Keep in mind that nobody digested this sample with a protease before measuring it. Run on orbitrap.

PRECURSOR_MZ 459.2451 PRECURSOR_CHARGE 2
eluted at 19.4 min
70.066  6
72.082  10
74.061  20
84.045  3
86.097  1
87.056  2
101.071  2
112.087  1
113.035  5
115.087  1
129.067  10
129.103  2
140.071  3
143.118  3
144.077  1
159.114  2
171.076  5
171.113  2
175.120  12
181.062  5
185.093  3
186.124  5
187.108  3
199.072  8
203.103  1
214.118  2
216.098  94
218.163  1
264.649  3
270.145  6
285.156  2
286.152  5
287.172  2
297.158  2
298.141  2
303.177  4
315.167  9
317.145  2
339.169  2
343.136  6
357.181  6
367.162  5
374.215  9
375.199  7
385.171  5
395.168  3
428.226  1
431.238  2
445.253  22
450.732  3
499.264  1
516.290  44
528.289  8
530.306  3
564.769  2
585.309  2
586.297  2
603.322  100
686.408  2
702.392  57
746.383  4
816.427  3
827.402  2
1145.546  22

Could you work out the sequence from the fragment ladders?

The precursor sits at m/z 459.2451 with charge 2+, so the neutral mass is 916.476 Da.

y ladder as read from the C-terminus, with water plus a proton (19.018) as the base:
y1 175.120: +156.102 = R
y2 303.177: +128.057 = Q
y3 374.215: +71.038 = A
y4 445.253: +71.038 = A
y5 516.290: +71.037 = A
y6 603.322: +87.032 = S
y7 702.392: +99.070 = V
y8 816.427: +114.035 = N
Gap from the last y ion to MH+: 101.06 = T

b ladder, starting at 1.007 for a proton, read from the N-terminus:
b2 216.098: +215.091 = perhaps N + T, or Q + S (order unknown)
b3 315.167: +99.069 = V

Peptide: TNVSAAAQR | calculated mass: 916.473 Da.

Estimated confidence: high, 99%
Annotation:
603.322	y6
216.098	b2
702.392	y7
516.290	y5
445.253	y4
74.061	a1
175.120	y1
72.082	V immonium
315.167	b3
374.215	y3
199.072	b2-NH3
385.171	b4-NH3
286.152	y2-NH3
186.124	internal-NV-CO
303.177	y2
84.045	Q-NH3 immonium
187.108	internal-VS
816.427	y8
450.732	prec-NH3^2
585.309	y6-H2O
586.297	y6-NH3
298.141	b3-NH3
214.118	internal-NV
87.056	N immonium
297.158	b3-H2O
287.172	a3
159.114	internal-VS-CO
101.071	Q immonium
112.087	R-NH3 immonium
428.226	y4-NH3
499.264	y5-NH3